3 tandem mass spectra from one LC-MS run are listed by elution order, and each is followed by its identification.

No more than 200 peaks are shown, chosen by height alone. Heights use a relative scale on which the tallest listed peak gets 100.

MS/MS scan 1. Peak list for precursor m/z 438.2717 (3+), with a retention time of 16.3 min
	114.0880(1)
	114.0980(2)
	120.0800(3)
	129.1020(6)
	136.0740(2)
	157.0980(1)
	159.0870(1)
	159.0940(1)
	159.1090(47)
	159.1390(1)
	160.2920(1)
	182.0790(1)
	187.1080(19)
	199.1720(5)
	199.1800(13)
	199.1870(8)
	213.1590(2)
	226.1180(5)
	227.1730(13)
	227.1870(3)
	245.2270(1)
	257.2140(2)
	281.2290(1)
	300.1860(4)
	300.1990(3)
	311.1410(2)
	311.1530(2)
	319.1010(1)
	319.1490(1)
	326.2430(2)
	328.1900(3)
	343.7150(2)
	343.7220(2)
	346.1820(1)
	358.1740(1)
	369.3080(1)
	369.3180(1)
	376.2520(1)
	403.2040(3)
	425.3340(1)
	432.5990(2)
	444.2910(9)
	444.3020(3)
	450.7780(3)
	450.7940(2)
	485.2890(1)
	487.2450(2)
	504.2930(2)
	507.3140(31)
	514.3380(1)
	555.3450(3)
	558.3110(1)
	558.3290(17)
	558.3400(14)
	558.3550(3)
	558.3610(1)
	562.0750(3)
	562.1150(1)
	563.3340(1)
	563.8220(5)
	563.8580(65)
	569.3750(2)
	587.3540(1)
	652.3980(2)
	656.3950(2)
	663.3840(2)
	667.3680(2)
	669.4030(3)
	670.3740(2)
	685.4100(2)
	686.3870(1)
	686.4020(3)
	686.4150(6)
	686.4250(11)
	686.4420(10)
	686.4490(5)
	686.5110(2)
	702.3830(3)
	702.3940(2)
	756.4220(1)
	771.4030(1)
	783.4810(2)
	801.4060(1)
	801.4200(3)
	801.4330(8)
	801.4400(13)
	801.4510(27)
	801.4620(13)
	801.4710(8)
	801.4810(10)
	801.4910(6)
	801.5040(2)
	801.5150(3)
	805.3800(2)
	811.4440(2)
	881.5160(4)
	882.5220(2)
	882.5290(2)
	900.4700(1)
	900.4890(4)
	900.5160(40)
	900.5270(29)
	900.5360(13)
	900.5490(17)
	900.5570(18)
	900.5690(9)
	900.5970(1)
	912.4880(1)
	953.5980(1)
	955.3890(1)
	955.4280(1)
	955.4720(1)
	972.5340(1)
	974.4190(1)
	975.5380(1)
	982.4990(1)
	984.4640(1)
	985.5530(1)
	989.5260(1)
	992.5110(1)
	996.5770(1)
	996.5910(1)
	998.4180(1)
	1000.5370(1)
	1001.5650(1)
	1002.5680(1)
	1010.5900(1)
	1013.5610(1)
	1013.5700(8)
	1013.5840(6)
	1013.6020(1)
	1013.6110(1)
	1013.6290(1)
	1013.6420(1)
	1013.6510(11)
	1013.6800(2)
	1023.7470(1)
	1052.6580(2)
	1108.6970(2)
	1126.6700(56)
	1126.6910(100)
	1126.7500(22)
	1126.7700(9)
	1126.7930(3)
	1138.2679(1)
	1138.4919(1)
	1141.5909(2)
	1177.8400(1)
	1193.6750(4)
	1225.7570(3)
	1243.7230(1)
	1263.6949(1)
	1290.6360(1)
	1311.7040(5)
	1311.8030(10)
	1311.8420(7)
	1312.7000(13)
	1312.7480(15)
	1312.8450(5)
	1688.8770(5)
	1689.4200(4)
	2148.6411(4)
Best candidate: SVIIVDKNGRLV
Estimated probability: 99%
Bond coverage: 8 of 11
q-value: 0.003
From protein: Transferrin receptor protein 1 (TFRC, P02786)
Residues: 199-210
Matched peaks: b2 (187.1080), y2-18 (213.1590), b3 (300.1860), int. VII (326.2430), y6^2 (343.7220), int. DKN (358.1740), p-17^3 (432.5990), y4 (444.2910), y9^2 (507.3140), y10-17^2 (555.3450), y5 (558.3400), y10^2 (563.8580), y6-17 (669.4030), y6 (686.4250), y7 (801.4620), y8 (900.5270), y9-17 (996.5910), y9 (1013.6110), y10-18 (1108.6970), y10 (1126.6910), y11 (1225.7570)

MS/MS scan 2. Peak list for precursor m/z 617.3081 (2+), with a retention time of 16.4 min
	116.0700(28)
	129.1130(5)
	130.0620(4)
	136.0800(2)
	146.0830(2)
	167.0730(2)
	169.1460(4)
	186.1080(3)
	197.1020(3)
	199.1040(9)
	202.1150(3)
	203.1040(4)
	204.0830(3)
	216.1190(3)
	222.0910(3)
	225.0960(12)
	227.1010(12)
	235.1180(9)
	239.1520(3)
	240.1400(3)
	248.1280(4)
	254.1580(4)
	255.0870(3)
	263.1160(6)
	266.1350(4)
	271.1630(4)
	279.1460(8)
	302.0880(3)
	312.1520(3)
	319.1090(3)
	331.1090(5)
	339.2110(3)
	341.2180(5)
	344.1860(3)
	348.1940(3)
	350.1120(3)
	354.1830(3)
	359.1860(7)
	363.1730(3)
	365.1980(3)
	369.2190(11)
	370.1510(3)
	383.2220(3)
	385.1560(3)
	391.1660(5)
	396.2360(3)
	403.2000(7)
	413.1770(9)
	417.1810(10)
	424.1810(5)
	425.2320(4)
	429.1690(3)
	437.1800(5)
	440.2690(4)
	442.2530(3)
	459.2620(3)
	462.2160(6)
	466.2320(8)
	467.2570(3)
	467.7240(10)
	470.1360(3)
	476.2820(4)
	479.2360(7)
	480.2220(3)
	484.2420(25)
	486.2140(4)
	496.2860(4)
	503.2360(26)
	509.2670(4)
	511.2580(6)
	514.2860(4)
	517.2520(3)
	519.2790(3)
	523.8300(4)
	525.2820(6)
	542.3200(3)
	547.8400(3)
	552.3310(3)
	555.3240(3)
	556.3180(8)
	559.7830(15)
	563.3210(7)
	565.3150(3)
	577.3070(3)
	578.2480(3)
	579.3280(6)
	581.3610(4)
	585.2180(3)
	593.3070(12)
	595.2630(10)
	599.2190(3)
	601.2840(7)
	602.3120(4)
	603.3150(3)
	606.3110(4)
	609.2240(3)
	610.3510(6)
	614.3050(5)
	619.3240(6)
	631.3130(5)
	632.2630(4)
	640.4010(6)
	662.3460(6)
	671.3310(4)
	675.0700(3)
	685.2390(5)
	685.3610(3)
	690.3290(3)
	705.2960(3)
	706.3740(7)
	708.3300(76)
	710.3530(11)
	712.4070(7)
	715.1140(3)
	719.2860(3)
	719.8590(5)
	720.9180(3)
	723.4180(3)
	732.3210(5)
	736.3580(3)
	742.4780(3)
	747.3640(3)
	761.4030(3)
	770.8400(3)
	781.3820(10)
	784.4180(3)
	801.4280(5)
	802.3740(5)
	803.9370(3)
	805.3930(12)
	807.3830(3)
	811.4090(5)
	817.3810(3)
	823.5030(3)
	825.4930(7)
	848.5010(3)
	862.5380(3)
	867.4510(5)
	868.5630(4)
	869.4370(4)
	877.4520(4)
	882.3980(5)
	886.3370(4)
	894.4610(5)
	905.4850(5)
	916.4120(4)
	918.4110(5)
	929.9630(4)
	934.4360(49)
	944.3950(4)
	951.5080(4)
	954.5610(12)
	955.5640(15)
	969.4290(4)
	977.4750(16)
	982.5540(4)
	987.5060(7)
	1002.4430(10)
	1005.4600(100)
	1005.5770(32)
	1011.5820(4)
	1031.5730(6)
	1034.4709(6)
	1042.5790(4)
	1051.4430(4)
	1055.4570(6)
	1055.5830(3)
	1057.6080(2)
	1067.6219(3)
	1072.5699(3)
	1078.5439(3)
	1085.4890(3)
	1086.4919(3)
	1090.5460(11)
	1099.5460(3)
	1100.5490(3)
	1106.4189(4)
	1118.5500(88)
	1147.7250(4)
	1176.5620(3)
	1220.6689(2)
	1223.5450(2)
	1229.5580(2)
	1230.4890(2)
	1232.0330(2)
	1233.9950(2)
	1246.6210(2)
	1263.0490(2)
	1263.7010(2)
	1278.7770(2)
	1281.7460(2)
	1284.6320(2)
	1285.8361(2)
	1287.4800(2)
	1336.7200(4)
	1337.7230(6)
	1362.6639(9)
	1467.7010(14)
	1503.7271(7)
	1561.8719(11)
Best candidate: SHPSAIDPEAIP
Estimated probability: 95%
Bond coverage: 8 of 11
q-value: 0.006
From protein: Polyamine-transporting ATPase 13A3 (ATP13A3, Q9H7F0)
Residues: 799-810
Matched peaks: y1 (116.0700), a2 (197.1020), b2 (225.0960), int. HP (235.1180), b4-18 (391.1660), b8^2 (403.2000), b5-18 (462.2160), b9^2 (467.7240), b5 (480.2220), int. PSAID (484.2420), b10^2 (503.2360), b11^2 (559.7830), a6 (565.3150), b6 (593.3070), b7-18 (690.3290), b7 (708.3300), b8 (805.3930), y9-18 (894.4610), b9-18 (916.4120), b9 (934.4360), a10 (977.4750), b10 (1005.4600), b11 (1118.5500)

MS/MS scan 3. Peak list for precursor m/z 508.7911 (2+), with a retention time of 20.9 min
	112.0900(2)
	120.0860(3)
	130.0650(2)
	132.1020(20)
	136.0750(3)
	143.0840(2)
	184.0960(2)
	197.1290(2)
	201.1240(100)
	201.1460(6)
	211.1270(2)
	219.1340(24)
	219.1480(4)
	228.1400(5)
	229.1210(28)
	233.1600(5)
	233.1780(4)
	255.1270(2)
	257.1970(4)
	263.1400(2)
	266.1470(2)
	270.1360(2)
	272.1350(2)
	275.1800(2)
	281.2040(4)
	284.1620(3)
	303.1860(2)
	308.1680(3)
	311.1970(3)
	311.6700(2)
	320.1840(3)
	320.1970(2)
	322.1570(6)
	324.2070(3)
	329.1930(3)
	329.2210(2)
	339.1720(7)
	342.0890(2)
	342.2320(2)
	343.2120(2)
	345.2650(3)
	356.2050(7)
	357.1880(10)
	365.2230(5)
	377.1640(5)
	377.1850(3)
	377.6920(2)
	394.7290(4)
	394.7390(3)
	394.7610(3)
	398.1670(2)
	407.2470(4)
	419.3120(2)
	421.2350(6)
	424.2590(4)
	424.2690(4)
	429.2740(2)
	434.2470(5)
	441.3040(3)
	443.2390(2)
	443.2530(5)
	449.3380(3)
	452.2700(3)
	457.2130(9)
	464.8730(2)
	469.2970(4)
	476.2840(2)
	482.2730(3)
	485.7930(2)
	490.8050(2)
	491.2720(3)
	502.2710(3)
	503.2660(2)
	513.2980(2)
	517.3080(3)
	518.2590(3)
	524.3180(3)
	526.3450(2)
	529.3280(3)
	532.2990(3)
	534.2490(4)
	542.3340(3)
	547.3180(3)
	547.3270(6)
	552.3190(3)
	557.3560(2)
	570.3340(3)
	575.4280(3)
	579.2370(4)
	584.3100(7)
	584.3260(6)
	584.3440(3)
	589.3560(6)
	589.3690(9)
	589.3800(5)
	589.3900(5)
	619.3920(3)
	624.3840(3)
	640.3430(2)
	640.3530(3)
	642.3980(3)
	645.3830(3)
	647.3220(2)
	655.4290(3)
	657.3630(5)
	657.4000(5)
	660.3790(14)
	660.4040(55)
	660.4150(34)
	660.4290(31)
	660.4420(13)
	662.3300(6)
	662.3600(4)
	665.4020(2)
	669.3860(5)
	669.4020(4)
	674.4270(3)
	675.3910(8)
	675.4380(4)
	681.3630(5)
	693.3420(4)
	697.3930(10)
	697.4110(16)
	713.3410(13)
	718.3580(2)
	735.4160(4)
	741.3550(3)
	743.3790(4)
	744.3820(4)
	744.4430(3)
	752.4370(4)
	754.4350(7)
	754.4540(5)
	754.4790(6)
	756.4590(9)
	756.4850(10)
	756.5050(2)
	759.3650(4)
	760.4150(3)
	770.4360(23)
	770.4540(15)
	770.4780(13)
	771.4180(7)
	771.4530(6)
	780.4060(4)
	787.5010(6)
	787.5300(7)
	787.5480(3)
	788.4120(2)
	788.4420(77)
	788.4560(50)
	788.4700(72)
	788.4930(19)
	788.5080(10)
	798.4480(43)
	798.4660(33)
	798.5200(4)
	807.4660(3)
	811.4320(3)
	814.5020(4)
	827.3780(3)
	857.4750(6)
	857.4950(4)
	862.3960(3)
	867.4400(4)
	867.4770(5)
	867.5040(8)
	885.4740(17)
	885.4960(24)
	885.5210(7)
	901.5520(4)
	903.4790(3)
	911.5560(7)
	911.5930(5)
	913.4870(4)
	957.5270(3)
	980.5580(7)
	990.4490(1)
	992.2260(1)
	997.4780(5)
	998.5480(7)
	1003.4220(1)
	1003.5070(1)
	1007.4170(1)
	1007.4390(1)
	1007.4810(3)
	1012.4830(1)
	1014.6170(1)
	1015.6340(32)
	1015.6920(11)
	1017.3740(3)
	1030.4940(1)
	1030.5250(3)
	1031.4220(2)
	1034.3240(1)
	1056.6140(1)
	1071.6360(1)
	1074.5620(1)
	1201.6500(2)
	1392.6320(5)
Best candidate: DLQARITSL
Estimated probability: 99%
Bond coverage: 8 of 8
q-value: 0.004
From protein: Rho-associated protein kinase 1 (ROCK1, Q13464)
Residues: 626-634
Matched peaks: y1 (132.1020), a2 (201.1240), y2 (219.1340), b2 (229.1210), y3 (320.1840), b3-18 (339.1720), int. QAR (356.2050), y7^2 (394.7290), b8^2 (443.2390), b5 (584.3100), y5 (589.3690), y6-18 (642.3980), y6 (660.4040), a6 (669.4020), b6 (697.3930), y7-18 (770.4540), y7-18 isotope (771.4530), y7 (788.4560), b7 (798.4480), b8-18 (867.4770), b8 (885.4740), y8 (901.5520)

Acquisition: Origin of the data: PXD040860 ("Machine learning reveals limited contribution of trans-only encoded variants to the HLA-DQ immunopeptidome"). The analysed material came from Homo sapiens. HLA-DQ affinity purification with SPVL3 antibody from cell pellets, acid elution, offline C18 RP-HPLC fractionation at pH 2 (2-min fractions), with iRT peptides added; nanoLC C18 gradient, TripleTOF 5600, positive mode IDA with CID. The sample: run type: fraction series; strain: IHW09023; material: HLA-homozygous B lymphoblastoid cells; medium: RPMI with 15% fetal bovine serum and sodium pyruvate; extract: HLA-DQ-bound peptides (SPVL3 antibody affinity eluate); fraction: RP-HPLC fraction 21. Was there a digestion step? No, the peptides were measured without protease treatment. Measurements were performed with TripleTOF 5600 as the instrument.